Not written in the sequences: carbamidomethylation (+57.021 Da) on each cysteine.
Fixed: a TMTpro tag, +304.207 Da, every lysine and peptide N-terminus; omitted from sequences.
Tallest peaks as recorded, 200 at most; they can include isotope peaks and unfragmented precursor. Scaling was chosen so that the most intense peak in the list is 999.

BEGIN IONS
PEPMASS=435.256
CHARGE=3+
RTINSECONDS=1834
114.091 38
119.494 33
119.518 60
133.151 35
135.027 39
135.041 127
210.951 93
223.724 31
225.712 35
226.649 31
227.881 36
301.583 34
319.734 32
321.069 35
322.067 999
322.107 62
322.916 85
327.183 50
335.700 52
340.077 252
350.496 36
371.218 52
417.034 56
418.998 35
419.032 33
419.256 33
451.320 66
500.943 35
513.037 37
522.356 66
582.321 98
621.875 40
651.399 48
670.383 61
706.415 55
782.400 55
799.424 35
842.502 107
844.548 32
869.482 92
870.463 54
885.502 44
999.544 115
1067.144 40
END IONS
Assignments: y1 +K = 451.320, y2 +A = 522.356, y3 +E = 651.399, y5 +YA = 885.502, z4 = 706.415, z5 +Y = 869.482, b2 +GG = 419.256, b3 +Y = 582.321, b5 +AE = 782.400, c4 = 670.383, c5 +E = 799.424, c6 +A = 870.463, tag reporter = 133.151
Putative peptide: GGYAEAK, 65%; else GGYAAEK, 10%
Two adjacent residues could be the other way round.
Precursor neutral mass: 1302.746 Da

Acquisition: Species of origin: Homo sapiens. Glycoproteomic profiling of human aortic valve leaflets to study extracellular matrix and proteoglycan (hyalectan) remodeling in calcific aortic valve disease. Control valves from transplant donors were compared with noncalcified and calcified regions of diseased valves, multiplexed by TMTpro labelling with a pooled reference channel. Experimental condition: material: aortic valve leaflet; extract: guanidine HCl extract, glycopeptide enriched (HILIC-Z); multiplexed groups: control valve, noncalcified and calcified regions of diseased valve, pooled reference. The enzyme used for digestion was trypsin. Acquisition details: instrument Orbitrap Ascend, fragmentation EThcD.